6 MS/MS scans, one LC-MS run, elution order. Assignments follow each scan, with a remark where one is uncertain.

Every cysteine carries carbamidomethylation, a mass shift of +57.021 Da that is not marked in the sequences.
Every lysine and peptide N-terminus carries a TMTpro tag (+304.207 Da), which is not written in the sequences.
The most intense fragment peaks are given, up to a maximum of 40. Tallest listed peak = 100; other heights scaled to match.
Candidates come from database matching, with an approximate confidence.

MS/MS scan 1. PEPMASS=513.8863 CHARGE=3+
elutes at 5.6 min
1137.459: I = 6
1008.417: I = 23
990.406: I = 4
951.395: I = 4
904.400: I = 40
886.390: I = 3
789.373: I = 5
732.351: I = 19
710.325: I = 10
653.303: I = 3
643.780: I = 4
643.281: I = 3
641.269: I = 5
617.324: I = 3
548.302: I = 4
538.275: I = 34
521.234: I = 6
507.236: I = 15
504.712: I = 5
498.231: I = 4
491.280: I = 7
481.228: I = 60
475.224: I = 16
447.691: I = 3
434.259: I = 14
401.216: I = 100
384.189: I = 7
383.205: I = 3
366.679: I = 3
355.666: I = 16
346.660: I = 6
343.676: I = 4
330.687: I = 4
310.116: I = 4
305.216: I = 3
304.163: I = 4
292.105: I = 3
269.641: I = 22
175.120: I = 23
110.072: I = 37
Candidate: EGGS(+79.97)DGDHPER, 0.99
Elemental formula: C52[13C]7H92N17[15N]2O27P | Theoretical neutral mass: 1538.6323 Da | Measured neutral mass: 1538.637 Da
Assignments:
401.22  y3
481.23  parent-H3PO4 3+
904.40  b7-H3PO4
110.07  imm. H
538.28  y4
1008.42  y10-H3PO4
175.12  y1
269.64  y4 2+
732.35  b5-H3PO4
355.67  y6 2+
434.26  b1
710.33  y6
384.19  y3-NH3
491.28  b2
521.23  b8-H3PO4 2+
346.66  y6-H2O 2+
789.37  b6-H3PO4
504.71  y10-H3PO4 2+
304.16  y2
951.40  y9-H3PO4
310.12  int. GDH
548.30  b3
617.32  b4-H3PO4
383.21  y3-H2O
653.30  y5
447.69  y8-H3PO4 2+
305.22  intact tag

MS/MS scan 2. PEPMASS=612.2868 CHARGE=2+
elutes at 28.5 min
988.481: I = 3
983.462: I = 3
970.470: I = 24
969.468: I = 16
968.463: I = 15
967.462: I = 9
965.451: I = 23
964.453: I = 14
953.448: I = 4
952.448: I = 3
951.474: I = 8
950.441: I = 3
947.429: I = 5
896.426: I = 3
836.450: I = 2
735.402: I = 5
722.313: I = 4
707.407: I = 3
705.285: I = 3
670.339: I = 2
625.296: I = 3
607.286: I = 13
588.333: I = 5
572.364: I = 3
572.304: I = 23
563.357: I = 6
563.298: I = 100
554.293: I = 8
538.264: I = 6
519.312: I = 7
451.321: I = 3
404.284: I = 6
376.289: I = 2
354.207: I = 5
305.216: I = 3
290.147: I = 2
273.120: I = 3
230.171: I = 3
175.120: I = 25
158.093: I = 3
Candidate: VDS(+79.97)FTDR, 0.99
Elemental formula: C43[13C]7H80N11[15N]2O20P | Theoretical neutral mass: 1222.5556 Da | Measured neutral mass: 1222.559 Da
Assignments:
563.30  parent-H3PO4 2+
175.12  y1
607.29  y5-H3PO4
951.47  b6-H3PO4
519.31  b2
538.26  y4
404.28  b1
735.40  b4-H3PO4
588.33  b3-H3PO4
722.31  y6-H3PO4
273.12  y2-NH3
158.09  y1-NH3
305.22  intact tag
290.15  y2
836.45  b5-H3PO4
376.29  a1

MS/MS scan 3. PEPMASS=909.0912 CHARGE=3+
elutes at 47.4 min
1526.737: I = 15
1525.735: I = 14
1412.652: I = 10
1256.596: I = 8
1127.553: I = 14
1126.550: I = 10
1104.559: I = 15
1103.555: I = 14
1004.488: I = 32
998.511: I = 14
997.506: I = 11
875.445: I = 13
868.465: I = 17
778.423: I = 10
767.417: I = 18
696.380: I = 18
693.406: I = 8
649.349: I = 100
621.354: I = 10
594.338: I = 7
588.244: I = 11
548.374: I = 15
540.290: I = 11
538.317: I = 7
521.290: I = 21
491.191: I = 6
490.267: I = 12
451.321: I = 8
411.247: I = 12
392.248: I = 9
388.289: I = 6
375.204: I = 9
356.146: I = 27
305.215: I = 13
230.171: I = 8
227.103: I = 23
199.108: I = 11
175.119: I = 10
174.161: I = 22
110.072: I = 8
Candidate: SEQPEEVLS(+79.97)SEEETAGVEHVR, 0.50 / SEQPEEVLSS(+79.97)EEETAGVEHVR, 0.45
Measured neutral mass: 2724.252 Da
Assignments (first sequence):
649.35  b3
1004.49  b6
356.15  int. PEE
227.10  int. PE
521.29  b2
696.38  y6
767.42  y7
868.47  y8
1104.56  b7 M+1
1127.55  y10 M+1
1103.56  b7
875.45  b5
305.22  intact tag
411.25  y3
540.29  y4
997.51  y9
199.11  int. PE-CO
1126.55  y10
621.35  a3
175.12  y1
375.20  y7-H2O 2+
392.25  b1
110.07  imm. H

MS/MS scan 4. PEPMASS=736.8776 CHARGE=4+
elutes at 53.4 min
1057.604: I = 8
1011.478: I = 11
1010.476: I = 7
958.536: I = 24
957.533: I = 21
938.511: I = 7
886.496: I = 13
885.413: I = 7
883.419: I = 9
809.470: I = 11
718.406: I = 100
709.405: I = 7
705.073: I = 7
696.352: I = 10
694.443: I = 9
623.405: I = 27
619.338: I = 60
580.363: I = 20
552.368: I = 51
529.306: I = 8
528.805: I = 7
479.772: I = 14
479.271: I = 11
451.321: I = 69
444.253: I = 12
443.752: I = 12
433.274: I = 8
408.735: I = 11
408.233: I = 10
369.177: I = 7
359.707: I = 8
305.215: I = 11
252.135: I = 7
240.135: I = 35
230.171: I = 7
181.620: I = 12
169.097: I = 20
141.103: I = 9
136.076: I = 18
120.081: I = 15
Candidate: QADVPAAVTDAAATT(+79.97)PAAEDAATK, 0.60 / QADVPAAVT(+79.97)DAAATTPAAEDAATK, 0.15 / QADVPAAVTDAAAT(+79.97)TPAAEDAATK, 0.15
Measured neutral mass: 2943.481 Da
Assignments (first sequence):
718.41  b4
451.32  y1
619.34  b3
552.37  y2
240.14  int. PAA
623.41  y3
958.54  b7 M+1
957.53  b7
169.10  int. PA
886.50  b6
809.47  y5
305.22  intact tag
694.44  y4
141.10  int. PA-CO
433.27  b1
938.51  y6
369.18  int. PAAE
885.41  y15-H2O 2+

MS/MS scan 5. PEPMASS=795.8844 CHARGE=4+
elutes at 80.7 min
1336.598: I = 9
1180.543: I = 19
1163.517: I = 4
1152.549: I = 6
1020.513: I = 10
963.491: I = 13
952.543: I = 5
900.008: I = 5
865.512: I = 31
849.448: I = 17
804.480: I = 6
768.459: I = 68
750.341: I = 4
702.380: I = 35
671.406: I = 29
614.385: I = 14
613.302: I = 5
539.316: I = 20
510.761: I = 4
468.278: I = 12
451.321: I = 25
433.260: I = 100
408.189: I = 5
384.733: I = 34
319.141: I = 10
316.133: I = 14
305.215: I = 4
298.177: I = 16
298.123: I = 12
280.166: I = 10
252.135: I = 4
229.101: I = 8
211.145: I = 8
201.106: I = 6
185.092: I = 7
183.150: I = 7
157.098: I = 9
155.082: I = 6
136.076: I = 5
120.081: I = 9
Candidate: YAYFNGCSS(+79.97)PTAPLSPMSPPGYK, 0.45 / YAYFNGCSSPTAPLS(+79.97)PMSPPGYK, 0.40 / YAYFNGCS(+79.97)SPTAPLSPMSPPGYK, 0.10
Measured neutral mass: 3179.508 Da
Assignments (first sequence):
433.26  y5 2+
768.46  y4
702.38  b3
384.73  y4 2+
865.51  y5
671.41  y3
451.32  y1
539.32  b2
1180.54  b7
849.45  b4
298.18  int. PLS
614.39  y2
316.13  int. SPM
963.49  b5
298.12  int. SPM-H2O
468.28  b1
319.14  int. FNG
280.17  int. PLS-H2O
1020.51  b6
1336.60  b9-H3PO4
157.10  int. SP-CO
120.08  imm. F
229.10  int. PM
211.15  int. PL
183.15  int. PL-CO
185.09  int. SP
201.11  int. PM-CO
1152.55  a7
155.08  int. PG
952.54  y6
136.08  imm. Y
613.30  int. PLSPMS
252.14  int. PPG
305.22  intact tag
1163.52  b7-NH3

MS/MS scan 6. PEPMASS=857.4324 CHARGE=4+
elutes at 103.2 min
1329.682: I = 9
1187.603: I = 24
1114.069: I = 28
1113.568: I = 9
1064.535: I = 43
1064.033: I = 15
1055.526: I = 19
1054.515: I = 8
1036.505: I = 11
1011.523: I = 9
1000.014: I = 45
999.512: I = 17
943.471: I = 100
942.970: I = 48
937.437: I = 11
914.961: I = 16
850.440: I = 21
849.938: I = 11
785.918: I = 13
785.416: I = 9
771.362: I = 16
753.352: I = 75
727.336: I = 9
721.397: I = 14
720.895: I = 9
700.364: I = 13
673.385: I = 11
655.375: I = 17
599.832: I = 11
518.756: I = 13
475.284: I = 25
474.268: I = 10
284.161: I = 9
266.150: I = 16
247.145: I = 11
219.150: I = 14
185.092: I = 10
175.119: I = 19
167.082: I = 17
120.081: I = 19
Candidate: TS(+79.97)PTPSVFVELGEEELEAVTARPEAVER, 0.85 / T(+79.97)SPTPSVFVELGEEELEAVTARPEAVER, 0.10
Elemental formula: C140[13C]7H238N35[15N]2O54P | Theoretical neutral mass: 3425.6928 Da | Measured neutral mass: 3425.700 Da
Assignments (first sequence):
943.47  y17 2+ M+1
753.35  b4-H2O
942.97  y17 2+
475.28  b2-H3PO4
850.44  y15 2+ M+1
120.08  imm. F
175.12  y1
1055.53  y19-NH3 2+
999.51  y18 2+
167.08  int. PS-H2O
771.36  b4
266.15  int. PSV-H2O
1064.03  y19 2+
219.15  int. VF-CO
721.40  y13 2+ M+1
700.36  y6
785.92  y14 2+ M+1
247.15  int. VF
849.94  y15 2+
599.83  y11 2+
1036.51  b7-H2O
673.39  b4-H3PO4
937.44  b6-H2O
185.09  int. PS
474.27  y4
284.16  int. PSV
1011.52  y9-NH3
720.90  y13 2+
785.42  y14 2+
1113.57  y20 2+
1054.52  b7

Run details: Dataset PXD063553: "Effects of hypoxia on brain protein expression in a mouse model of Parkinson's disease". The material is from Mus musculus. The study tests whether chronic continuous hypoxia (11% oxygen) prevents neurodegeneration in a mouse Parkinson's disease model made by intrastriatal injection of alpha-synuclein preformed fibrils, with alpha-synuclein monomer as the control. Substantia nigra proteomes and phosphoproteomes from four groups (monomer or fibril injection, each under normoxia or hypoxia) were quantified by TMTpro multiplexing. Experimental condition: strain: C57BL/6J; material: substantia nigra; extract: phosphopeptide enrichment (Fe-NTA); method: TMTpro multiplex, Orbitrap LC-MS/MS; mixed conditions: alpha-synuclein monomer or preformed fibril injection, normoxia (21% oxygen) or hypoxia (11% oxygen). The peptides come from proteins digested with trypsin. Fragmentation by HCD.